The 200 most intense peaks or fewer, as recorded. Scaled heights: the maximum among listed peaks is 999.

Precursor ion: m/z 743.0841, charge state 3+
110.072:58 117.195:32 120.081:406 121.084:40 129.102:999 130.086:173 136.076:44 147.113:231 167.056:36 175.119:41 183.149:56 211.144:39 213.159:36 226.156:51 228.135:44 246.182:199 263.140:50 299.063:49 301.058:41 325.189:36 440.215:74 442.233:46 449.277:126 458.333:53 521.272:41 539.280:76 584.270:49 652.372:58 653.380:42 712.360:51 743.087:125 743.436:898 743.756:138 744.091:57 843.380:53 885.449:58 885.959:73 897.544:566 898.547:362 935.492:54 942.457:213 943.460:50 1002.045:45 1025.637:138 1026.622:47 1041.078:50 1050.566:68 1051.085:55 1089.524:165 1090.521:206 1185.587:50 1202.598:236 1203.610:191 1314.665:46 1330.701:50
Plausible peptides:
* KPDNSGLTEFLKPLNDVIVK | very likely
Formula: C101H167N25O31
Calculated monoisotopic mass: 2226.2260 Da
Precursor mass error: +2.0 ppm
Bonds covered: 9 of 19
From protein: Adenylyl cyclase-associated protein (LOC101245702, A0A3Q7ETD2)
Residues: 92-111
Taxon: Solanum lycopersicum
Neutral mass: 2226.230 Da
What each peak is:
| m/z | ion |
|---|---|
| 147.113 | y1 |
| 246.182 | y2 |
| 458.333 | y4 |
| 897.544 | y8 |
| 449.277 | y8²⁺ |
| 1025.637 | y9 |
| 226.156 | b2 |
| 712.360 | b7 |
| 942.457 | b9 |
| 1089.524 | b10 |
| 1202.598 | b11 |
| 1330.701 | b12 |
| 885.449 | b16²⁺ |
| 1041.078 | b19²⁺ |
| 129.102 | y1-H2O |
| 130.086 | y1-NH3 |
| 1185.587 | b11-NH3 |
| 743.087 | precursor³⁺ |
| 183.149 | internal PL-CO |
| 211.144 | internal PL |
| 213.159 | internal VI |
| 228.135 | internal LN |
| 325.189 | internal PLN |
| 440.215 | internal PLND |
| 442.233 | internal LNDV |
| 539.280 | internal PLNDV |
| 584.270 | internal PDNSGL |
| 652.372 | internal PLNDVI |
| 120.081 | imm(F) |
| 121.084 | imm(F) isotope |
| 653.380 | internal PLNDVI isotope |
| 898.547 | y8 isotope |
| 943.460 | b9 isotope |
| 1090.521 | b10 isotope |
| 1203.610 | b11 isotope |

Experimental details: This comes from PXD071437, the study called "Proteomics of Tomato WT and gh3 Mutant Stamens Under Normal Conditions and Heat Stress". This sample is of Solanum lycopersicum origin. Sample details: strain: Micro-Tom; material: stamens from 10 mm floral buds. Proteins were cut into peptides with trypsin. Spectrometer: Q Exactive.